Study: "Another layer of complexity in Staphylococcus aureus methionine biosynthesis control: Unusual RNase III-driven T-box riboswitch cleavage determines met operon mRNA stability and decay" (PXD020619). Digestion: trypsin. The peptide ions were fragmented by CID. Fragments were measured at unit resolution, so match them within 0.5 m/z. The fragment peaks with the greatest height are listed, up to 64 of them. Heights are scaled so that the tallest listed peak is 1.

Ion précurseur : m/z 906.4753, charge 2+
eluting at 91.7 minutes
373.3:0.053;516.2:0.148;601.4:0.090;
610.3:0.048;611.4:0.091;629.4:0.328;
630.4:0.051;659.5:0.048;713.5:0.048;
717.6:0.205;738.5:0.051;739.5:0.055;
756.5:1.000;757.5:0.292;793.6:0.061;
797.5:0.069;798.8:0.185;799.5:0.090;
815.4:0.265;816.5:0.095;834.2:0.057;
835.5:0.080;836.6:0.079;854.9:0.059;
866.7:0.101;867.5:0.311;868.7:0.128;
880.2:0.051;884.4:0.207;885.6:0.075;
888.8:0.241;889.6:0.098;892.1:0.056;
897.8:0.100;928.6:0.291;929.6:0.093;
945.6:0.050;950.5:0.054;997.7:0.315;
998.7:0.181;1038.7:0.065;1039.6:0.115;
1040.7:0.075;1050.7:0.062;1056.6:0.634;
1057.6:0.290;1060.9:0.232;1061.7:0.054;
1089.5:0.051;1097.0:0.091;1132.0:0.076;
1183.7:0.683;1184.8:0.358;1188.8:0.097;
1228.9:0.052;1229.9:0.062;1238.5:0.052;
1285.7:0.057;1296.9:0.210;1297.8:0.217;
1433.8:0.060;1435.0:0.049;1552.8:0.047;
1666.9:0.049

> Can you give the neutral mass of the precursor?
1810.936 Da, where the mass equals 2 times (m/z − 1.00728).

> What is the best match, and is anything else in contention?
NTYHLWLQPGNDIIK
Estimated confidence: almost certain

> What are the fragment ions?
756.5 (y(7)), 1183.7 (y(10)), 1056.6 (b(8)), 1184.8 (y(10) M+1), 629.4 (b(5)), 997.7 (y(9)), 867.5 (y(8)-NH3), 757.5 (y(7) M+1), 928.6 (b(7)), 1057.6 (b(8) M+1), 815.4 (b(6)), 1296.9 (y(11)), 884.4 (y(8)), 717.6 (y(12)²⁺), 998.7 (y(9) M+1), 516.2 (b(4)), 868.7 (y(8)-NH3 M+1), 1039.6 (b(8)-NH3), 897.8 (precursor-H2O²⁺), 816.5 (b(6) M+1), 929.6 (b(7) M+1), 611.4 (b(5)-H2O), 601.4 (a(5)), 885.6 (y(8) M+1), 1040.7 (b(8)-NH3 M+1), 797.5 (b(6)-H2O), 1038.7 (b(8)-H2O), 1433.8 (y(12)), 739.5 (y(7)-NH3), 373.3 (y(3)), 738.5 (y(7)-H2O), 630.4 (b(5) M+1), 1435.0 (y(12) M+1), 659.5 (y(6)), 1552.8 (b(13))

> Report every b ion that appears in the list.
b4, b5, b6, b7, b8 and b13.